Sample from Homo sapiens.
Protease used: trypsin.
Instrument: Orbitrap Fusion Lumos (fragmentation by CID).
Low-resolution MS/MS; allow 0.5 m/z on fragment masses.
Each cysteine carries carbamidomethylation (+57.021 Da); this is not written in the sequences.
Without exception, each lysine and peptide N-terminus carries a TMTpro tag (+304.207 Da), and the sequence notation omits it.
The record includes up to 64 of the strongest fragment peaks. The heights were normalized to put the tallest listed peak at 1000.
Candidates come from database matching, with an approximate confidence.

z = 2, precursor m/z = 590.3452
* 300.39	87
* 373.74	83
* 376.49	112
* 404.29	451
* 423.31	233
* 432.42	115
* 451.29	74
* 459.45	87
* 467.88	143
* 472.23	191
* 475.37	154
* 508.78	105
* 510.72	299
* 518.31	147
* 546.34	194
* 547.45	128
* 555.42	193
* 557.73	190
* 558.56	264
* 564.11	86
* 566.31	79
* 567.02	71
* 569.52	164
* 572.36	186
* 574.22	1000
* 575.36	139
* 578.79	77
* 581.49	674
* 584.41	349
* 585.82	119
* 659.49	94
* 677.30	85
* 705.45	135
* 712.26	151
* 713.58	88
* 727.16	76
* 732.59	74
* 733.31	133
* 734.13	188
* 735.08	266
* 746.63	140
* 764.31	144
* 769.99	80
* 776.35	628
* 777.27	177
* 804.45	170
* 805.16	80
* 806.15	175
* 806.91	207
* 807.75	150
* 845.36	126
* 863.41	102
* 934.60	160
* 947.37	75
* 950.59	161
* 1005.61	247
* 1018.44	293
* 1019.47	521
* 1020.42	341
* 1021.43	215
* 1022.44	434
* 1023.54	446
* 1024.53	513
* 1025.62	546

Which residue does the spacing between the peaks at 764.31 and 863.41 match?
Measured gap 99.10 versus residue mass 99.07: a match to valine (V).

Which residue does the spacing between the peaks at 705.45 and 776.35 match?
The spacing of 70.90 matches alanine (A), whose residue mass is 71.04.

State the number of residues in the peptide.
The peptide has 9 residues.

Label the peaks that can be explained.
y7 at 705.45, y8 at 776.35, b1 at 404.29, b2 at 475.37, b3 at 546.34, b4 at 677.30, b5 at 764.31, b6 at 863.41, b7 at 934.60, b8 at 1005.61, a3 at 518.31, p-H2O^2 at 581.49, y8 13C at 777.27

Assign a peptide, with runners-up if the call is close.
VAAMSVAAR
P(correct): 99%

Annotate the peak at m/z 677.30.
The signal at m/z 677.30 corresponds to b4, namely the first 4 residues (VAAM), charge 1+.

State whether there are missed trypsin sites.
Count: 0.

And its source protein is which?
Pre-mRNA-splicing factor ATP-dependent RNA helicase DHX16 (DHX16, O60231), residues 456 to 464.

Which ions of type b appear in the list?
b1, b2, b3, b4, b5, b6, b7 and b8.